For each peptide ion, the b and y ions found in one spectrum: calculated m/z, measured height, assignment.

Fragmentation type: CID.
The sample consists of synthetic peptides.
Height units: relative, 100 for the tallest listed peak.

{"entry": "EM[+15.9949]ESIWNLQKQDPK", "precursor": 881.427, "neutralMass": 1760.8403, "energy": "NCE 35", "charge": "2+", "mz": [1518.689,1156.611,816.906,970.532,743.388,743.405,615.346,678.867,856.489,487.251,1403.662,792.323,1019.450,808.375,1269.695,1356.727,1147.509,578.809,1485.770,1275.604,759.848,359.193,277.085,406.128,606.244,906.366,493.160,635.351,638.306,1615.742,244.166], "intensity": [100.00,13.54,8.39,7.42,5.25,5.25,4.84,3.21,2.93,2.37,2.14,1.56,1.46,1.41,1.39,1.37,1.35,1.26,1.24,1.24,1.19,1.04,0.95,0.84,0.82,0.49,0.36,0.34,0.33,0.20,0.06], "ion": ["b12","y9","y13++","y8","y12++","y6","y5","y11++","y7","y4","b11","b6","b8","b13++","y10","y11","b9","y9++","y12","b10","b12++","y3","b2","b3","b5","b7","b4","y10++","b10++","b13","y2"]}

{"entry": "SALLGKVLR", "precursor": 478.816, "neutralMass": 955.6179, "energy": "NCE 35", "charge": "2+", "mz": [572.388,399.782,685.472,272.160,343.240,387.271,515.366,798.556,435.300,385.245,782.513,159.076,288.203,175.119,669.429,286.698,442.266,570.361,258.187,285.684,869.593], "intensity": [100.00,65.09,47.51,35.47,21.30,13.81,12.94,10.11,9.28,6.69,4.95,4.90,4.66,4.54,3.40,2.69,2.55,1.07,0.63,0.18,0.15], "ion": ["y5","y7++","y6","b3","y6++","y3","y4","y7","y8++","b4","b8","b2","y2","y1","b7","y5++","b5","b6","y4++","b6++","y8"]}

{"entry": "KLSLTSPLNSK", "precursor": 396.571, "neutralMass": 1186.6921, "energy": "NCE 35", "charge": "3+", "mz": [279.666,558.325,630.382,323.182,543.350,645.357,272.179,442.302,373.706,461.272,348.188,364.221,315.695,473.764,530.306,521.301,477.785,242.186,420.763,234.145,147.113,329.218,430.248,231.140,746.404,174.598,165.113,840.519,727.435,859.488,117.576], "intensity": [100.00,56.15,31.69,30.64,17.37,13.92,12.88,9.36,5.38,5.37,4.02,3.82,3.51,2.42,2.01,1.77,1.10,1.08,1.02,0.98,0.87,0.76,0.44,0.36,0.34,0.33,0.11,0.06,0.06,0.06,0.01], "ion": ["y5++","y5","b6","y6++","b5","y6","b5++","b4","y7++","y4","y3","b7++","b6++","y9++","y10++","b10++","b9++","b2","b8++","y2","y1","b3","y8++","y4++","y7","y3++","b3++","b8","b7","y8","y2++"]}

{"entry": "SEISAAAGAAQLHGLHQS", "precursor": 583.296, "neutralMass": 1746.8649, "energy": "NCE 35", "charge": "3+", "mz": [766.402,709.860,559.789,630.826,217.082,666.344,595.307,531.278,330.166,495.759,541.273,488.235,417.198,484.251,559.272,757.889,758.368,460.241,371.167,687.331,830.924,829.405,339.670,396.212,678.332,791.416,821.918,689.360,234.108,632.818,957.464,919.474,990.512,1118.570,242.629,1070.548,271.140,186.087,1061.549], "intensity": [100.00,77.54,36.40,24.19,15.14,12.98,10.71,8.28,7.04,5.61,4.64,3.65,3.45,3.14,3.14,2.73,2.32,2.21,1.49,1.37,1.09,1.07,1.03,0.99,0.86,0.65,0.63,0.56,0.42,0.28,0.26,0.20,0.17,0.10,0.08,0.07,0.06,0.03,0.03], "ion": ["y16++","y15++","y11++","y13++","b2","y14++","y12++","y10++","b3","y9++","y5","b5","b4","y4","b6","b16++","b9","y8++","y3","b8","y17++","b10","y6++","y7++","y6","y7","b17++","b15++","y2","b14++","b11","y8","y9","y11","y4++","b12","y5++","y3++","y10"]}

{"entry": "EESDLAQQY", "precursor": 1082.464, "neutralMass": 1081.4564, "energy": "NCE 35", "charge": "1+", "mz": [901.390,773.331,438.198,645.273,824.378,509.235,574.235,737.346,622.320,310.140,461.151,953.421,346.124], "intensity": [100.00,51.07,17.00,15.98,14.32,12.94,10.31,10.28,7.62,2.12,1.55,0.75,0.42], "ion": ["b8","b7","y3","b6","y7","y4","b5","y6","y5","y2","b4","y8","b3"]}

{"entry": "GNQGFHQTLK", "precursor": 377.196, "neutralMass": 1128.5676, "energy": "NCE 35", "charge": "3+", "mz": [415.730,479.759,313.685,387.219,172.072,300.130,492.238,357.152,489.303,361.245,147.113,536.780,260.197,321.143,504.220,245.155,626.362,641.279,181.126,830.452,773.430,870.385,769.338], "intensity": [100.00,70.31,24.12,21.14,18.71,6.01,3.62,2.75,2.41,1.90,1.67,1.40,1.23,1.01,0.58,0.56,0.49,0.23,0.15,0.09,0.07,0.05,0.05], "ion": ["y7++","y8++","y5++","y6++","b2","b3","b9++","b4","y4","y3","y1","y9++","y2","b6++","b5","y4++","y5","b6","y3++","y7","y6","b8","b7"]}

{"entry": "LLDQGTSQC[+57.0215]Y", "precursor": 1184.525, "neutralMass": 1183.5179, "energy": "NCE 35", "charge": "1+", "mz": [843.330,843.421,1003.451,958.357,715.272,715.362,628.330,470.170,470.261,557.202,658.250,342.112,342.202,527.282,1071.441], "intensity": [100.00,100.00,64.75,49.78,48.97,48.97,19.34,13.99,13.99,11.92,11.38,6.12,6.12,3.85,3.36], "ion": ["y7","b8","b9","y8","y6","b7","b6","y3","b4","y4","y5","y2","b3","b5","y9"]}

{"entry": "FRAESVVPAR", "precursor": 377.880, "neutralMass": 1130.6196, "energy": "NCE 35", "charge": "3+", "mz": [395.216,343.209,690.357,442.277,345.682,172.108,221.642,492.783,789.425,443.743,504.257,246.156,591.289,175.119,314.692,296.148,271.176,479.261,304.177,414.732,252.632,541.346,628.378,188.111,152.592,886.478,123.582], "intensity": [100.00,84.42,20.83,19.09,18.82,14.06,11.24,6.81,6.13,5.57,3.63,3.39,2.52,2.21,1.79,1.35,1.19,1.08,1.05,0.66,0.60,0.51,0.40,0.30,0.16,0.02,0.01], "ion": ["b7++","y3","b6","y4","b6++","y3++","y4++","y9++","b7","b8++","b4","y2","b5","y1","y6++","b5++","y5++","b9++","b2","y8++","b4++","y5","y6","b3++","b2++","b8","y2++"]}

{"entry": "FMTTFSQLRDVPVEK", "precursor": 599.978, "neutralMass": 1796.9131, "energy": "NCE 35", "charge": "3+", "mz": [760.409,709.886,659.362,279.116,585.828,825.930,826.411,380.164,663.829,556.781,542.311,686.372,478.282,571.345,472.277,628.280,421.740,481.212,956.455,715.312,843.371,614.295,712.356,1112.556,286.176,955.557,276.155,375.224,1227.583,236.642,188.116,1326.651], "intensity": [100.00,13.01,10.83,8.23,6.94,4.76,4.76,2.97,2.28,1.65,1.40,1.22,1.17,1.09,0.94,0.82,0.64,0.63,0.33,0.30,0.25,0.24,0.17,0.11,0.08,0.07,0.07,0.07,0.03,0.03,0.02,0.02], "ion": ["y13++","y12++","y11++","b2","y10++","y14++","b14++","b3","b11++","b9++","y9++","y6","y8++","y5","y4","b5","y7++","b4","b8","b6","b7","b10++","b12++","b9","y5++","y8","y2","y3","b10","y4++","y3++","b11"]}

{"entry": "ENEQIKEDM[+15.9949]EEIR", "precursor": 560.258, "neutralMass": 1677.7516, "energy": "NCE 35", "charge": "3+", "mz": [533.248,589.790,653.819,718.340,546.288,417.246,288.203,404.679,347.165,693.324,469.200,373.135,614.278,808.351,696.285,775.362,175.119,501.194,937.393,436.211,209.126,244.093,493.725,273.648,742.373,986.443,871.416,752.827,1065.488,1262.521], "intensity": [100.00,33.08,21.23,14.49,11.02,6.15,5.74,4.90,4.36,4.03,3.69,3.42,2.76,2.24,2.01,1.70,1.64,1.28,1.28,1.24,0.93,0.81,0.65,0.34,0.20,0.20,0.16,0.06,0.04,0.01], "ion": ["y8++","y9++","y10++","y11++","y4","y3","y2","y6++","y5++","y5","y7++","b3","b5","y6","b11++","y12++","y1","b4","y7","b7++","y3++","b2","b8++","y4++","b6","b8","b7","b12++","y8","b10"]}

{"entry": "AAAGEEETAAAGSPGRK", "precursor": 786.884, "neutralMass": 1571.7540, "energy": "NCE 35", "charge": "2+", "mz": [715.847,601.342,672.379,743.416,457.288,915.501,1044.543,814.453,680.329,544.320,1173.586,830.353,901.390,972.427,759.316,458.254,658.268,587.297,713.831,1116.480,651.818,1359.650,1302.628,400.183,1426.656,1029.448,360.235,751.366,522.775,1213.533,529.225,1430.687,1270.555,271.140,372.212,303.214], "intensity": [100.00,95.07,87.40,87.06,79.39,71.78,53.52,50.20,43.73,32.67,31.03,30.05,27.25,22.50,19.38,17.00,16.46,15.73,14.07,14.01,11.85,11.22,9.43,7.86,7.29,6.87,5.34,4.64,3.94,3.86,3.20,2.55,2.27,1.24,1.08,0.86], "ion": ["y15++","y6","y7","y8","y4","y10","y11","y9","y14++","y5","y12","b9","b10","b11","b8","y10++","b7","y12++","b16++","b13","y13++","y14","y13","b5","b16","b12","y3","y16++","y11++","b14","b6","y15","b15","b4","y8++","y2"]}

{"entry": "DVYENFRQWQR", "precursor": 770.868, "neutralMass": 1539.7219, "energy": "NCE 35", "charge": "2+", "mz": [713.355,517.768,1366.617,617.315,663.821,489.257,924.421,1238.559,1052.480,460.746,582.289,303.178,378.166,683.812,507.209,621.251,920.485,1034.528,619.783,387.212,1163.570,1326.634,215.103,773.417], "intensity": [100.00,17.04,8.75,7.97,4.73,4.70,4.19,4.06,3.19,1.71,1.46,1.26,1.14,1.06,0.85,0.67,0.50,0.49,0.33,0.18,0.17,0.17,0.04,0.04], "ion": ["y10++","y7++","b10","y4","y9++","y3","b7","b9","b8","y6++","y8++","y2","b3","b10++","b4","b5","y6","y7","b9++","y5++","y8","y9","b2","y5"]}

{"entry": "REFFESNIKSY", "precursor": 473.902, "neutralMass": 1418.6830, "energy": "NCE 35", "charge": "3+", "mz": [182.081,355.169,619.812,356.187,512.248,397.208,433.219,455.706,711.367,580.288,510.292,709.330,398.685,624.335,269.113,576.296,290.648,567.777,420.709,312.671,796.362,910.405,286.151,199.108,217.113,1023.489,494.243,255.650,840.410,632.298], "intensity": [100.00,96.09,92.53,90.97,89.01,88.04,82.28,81.74,75.93,74.76,71.78,69.09,61.77,54.93,28.88,26.15,18.74,14.78,13.68,13.61,13.11,12.83,11.92,11.75,9.70,8.11,5.96,3.67,2.94,1.08], "ion": ["y1","b5++","b10++","y6++","b8++","y3","b3","b7++","y6","b4","y4","b5","b6++","y5","y2","b9++","b4++","y9++","y7++","y5++","b6","b7","b2","y3++","b3++","b8","y8++","y4++","y7","y10++"]}

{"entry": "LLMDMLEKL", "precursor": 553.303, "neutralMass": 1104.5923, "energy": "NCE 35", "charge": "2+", "mz": [879.431,846.410,487.756,227.175,748.391,974.505,717.367,260.197,440.219,473.243,502.324,389.239,604.283,633.364,358.216,992.516,496.761,317.186], "intensity": [100.00,31.88,26.61,24.99,24.24,21.81,10.87,10.11,10.08,9.99,7.57,7.23,6.93,6.67,4.20,4.18,2.69,0.15], "ion": ["y7","b7","b8++","b2","y6","b8","b6","y2","y7++","b4","y4","y3","b5","y5","b3","y8","y8++","y5++"]}